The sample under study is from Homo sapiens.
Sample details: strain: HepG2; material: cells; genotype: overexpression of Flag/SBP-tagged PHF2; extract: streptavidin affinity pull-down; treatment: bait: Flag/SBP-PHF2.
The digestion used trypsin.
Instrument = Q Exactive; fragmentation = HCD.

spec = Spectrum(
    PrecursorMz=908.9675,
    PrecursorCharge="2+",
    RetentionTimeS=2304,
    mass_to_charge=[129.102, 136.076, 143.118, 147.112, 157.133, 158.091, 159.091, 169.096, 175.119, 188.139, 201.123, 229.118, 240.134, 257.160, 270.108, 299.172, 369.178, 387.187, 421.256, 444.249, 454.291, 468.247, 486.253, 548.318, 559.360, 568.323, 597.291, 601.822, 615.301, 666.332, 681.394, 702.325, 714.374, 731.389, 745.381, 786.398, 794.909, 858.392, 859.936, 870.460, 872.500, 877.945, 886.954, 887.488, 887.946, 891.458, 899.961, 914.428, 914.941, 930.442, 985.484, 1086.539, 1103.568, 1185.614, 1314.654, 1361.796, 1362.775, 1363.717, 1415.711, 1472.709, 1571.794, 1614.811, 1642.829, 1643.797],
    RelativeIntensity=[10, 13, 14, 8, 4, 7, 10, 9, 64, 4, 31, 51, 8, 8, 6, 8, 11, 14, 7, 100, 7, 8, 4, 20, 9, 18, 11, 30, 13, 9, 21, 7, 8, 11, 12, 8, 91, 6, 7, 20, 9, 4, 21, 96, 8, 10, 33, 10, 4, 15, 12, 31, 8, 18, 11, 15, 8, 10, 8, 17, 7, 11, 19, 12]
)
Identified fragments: 175.119 y1 +R, 421.256 y3 +FV, 568.323 y4 +F, 887.488 y6 +YR, 1103.568 y8 +TD, 601.822 y9++ +V, 666.332 y10++ +E, 745.381 y12++ +GT, 794.909 y13++ +V, 229.118 b2 +VE, 486.253 b5 +VGT, 615.301 b6 +E, 714.374 b7 +V, 930.442 b9 +TD, 1642.829 b14, 158.091 y1-NH3, 257.160 y2-NH3, 870.460 y6-NH3, 985.484 y7-NH3, 1086.539 y8-NH3, 1185.614 y9-NH3, 1314.654 y10-NH3, 1415.711 y11-NH3, 1472.709 y12-NH3, 1571.794 y13-NH3, 786.398 y13-NH3++, 468.247 b5-H2O, 597.291 b6-H2O, 201.123 a2, 1614.811 a14, 899.961 prec-H2O++, 387.187 internal EVGT, 136.076 imm Y
Candidate peptides:
1. VEVGTEVTDYRFFVR [99%]
Elemental formula: C83H125N21O25
Precursor mass error: +2.7 ppm
Intensity explained: 65%
Cleavages seen: 9 of 14
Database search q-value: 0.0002
Species: Homo sapiens
Measured neutral mass: 1815.920 Da
Residues the ladder does not order: V1-E2, G4-T5, T8-D9, Y10-R11, F13-V14